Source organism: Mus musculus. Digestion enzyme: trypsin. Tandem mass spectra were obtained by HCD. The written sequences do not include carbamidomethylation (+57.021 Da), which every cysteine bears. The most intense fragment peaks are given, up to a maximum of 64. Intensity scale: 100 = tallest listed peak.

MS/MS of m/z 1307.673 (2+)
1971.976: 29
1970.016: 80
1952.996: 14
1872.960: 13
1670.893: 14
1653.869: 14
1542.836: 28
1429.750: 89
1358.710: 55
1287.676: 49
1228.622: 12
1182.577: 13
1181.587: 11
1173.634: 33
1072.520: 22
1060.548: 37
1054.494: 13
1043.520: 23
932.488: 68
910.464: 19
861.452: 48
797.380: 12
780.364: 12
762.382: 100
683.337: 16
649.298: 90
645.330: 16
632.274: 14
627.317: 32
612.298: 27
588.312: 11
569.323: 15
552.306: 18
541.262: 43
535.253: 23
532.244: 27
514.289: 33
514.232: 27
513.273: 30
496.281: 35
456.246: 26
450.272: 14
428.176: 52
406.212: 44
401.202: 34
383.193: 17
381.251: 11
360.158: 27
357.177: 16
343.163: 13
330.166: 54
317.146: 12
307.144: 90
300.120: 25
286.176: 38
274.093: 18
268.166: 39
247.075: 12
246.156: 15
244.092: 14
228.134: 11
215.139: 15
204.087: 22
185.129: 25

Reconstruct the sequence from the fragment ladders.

Precursor m/z = 1307.673, charge = 2+, neutral mass = 2613.331 Da.

The y ladder begins at 19.018 (water plus a proton) and is read from the C-terminus:
y2 307.144: +288.126 = tentatively C(+57.02) + K, order unknown
y3 406.212: +99.068 = V
y4 535.253: +129.041 = E
y5 649.298: +114.045 = N
y6 762.382: +113.084 = L/I
y7 861.452: +99.070 = V
y8 932.488: +71.036 = A
y9 1060.548: +128.060 = Q
y10 1173.634: +113.086 = L/I
y11 1287.676: +114.042 = N
y12 1358.710: +71.034 = A
y13 1429.750: +71.040 = A
y14 1542.836: +113.086 = L/I
y15 1670.893: +128.057 = Q
y17 1872.960: +202.067 = tentatively A + M, or D + S, order unknown
y18 1970.016: +97.056 = P
The last y ion falls 644.32 short of MH+, which corresponds to a gap, left open

b series | from N-terminus | start H+ (1.007):
b2 185.129: +184.122 = tentatively A + L/I, order unknown
b3 286.176: +101.047 = T
b5 514.289: +228.113 = tentatively D + L/I, or E + V, or M + P, order unknown
b6 645.330: +131.041 = M

From these steps alone: [184.122 Da]T[228.113 Da]MP[202.067 Da]QLAANLQAVLNEV[288.126 Da]. Each L may be isoleucine.

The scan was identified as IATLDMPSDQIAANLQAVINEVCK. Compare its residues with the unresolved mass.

IA accounts for the 184.122 gap (calc. 184.121).
LD accounts for the 228.113 gap (calc. 228.111).
SD accounts for the 202.067 gap (calc. 202.059).
C[Carbamidomethyl]K accounts for the 288.126 gap (calc. 288.126).
Whole peptide: calculated 2613.314 Da, measured 2613.331.

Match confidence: 0.99
Peaks accounted for:
* 185.129 = b2
* 215.139 = internal-TL
* 228.134 = internal-NL
* 244.092 = internal-DQ
* 247.075 = internal-DM
* 268.166 = b3-H2O
* 286.176 = b3
* 300.120 = internal-PSD
* 307.144 = y2
* 330.166 = internal-TLD
* 343.163 = internal-NEV
* 357.177 = internal-DQI
* 360.158 = internal-LDM
* 381.251 = b4-H2O
* 401.202 = internal-ATLD
* 406.212 = y3
* 428.176 = internal-PSDQ
* 456.246 = internal-VINE
* 496.281 = b5-H2O
* 514.289 = b5
* 535.253 = y4
* 541.262 = internal-PSDQI
* 612.298 = internal-PSDQIA
* 627.317 = b6-H2O
* 632.274 = y5-NH3
* 645.330 = b6
* 649.298 = y5
* 762.382 = y6
* 861.452 = y7
* 932.488 = y8
* 1043.520 = y9-NH3
* 1054.494 = b10-H2O
* 1060.548 = y9
* 1173.634 = y10
* 1287.676 = y11
* 1358.710 = y12
* 1429.750 = y13
* 1542.836 = y14
* 1653.869 = y15-NH3
* 1670.893 = y15
* 1872.960 = y17
* 1952.996 = y18-NH3
* 1970.016 = y18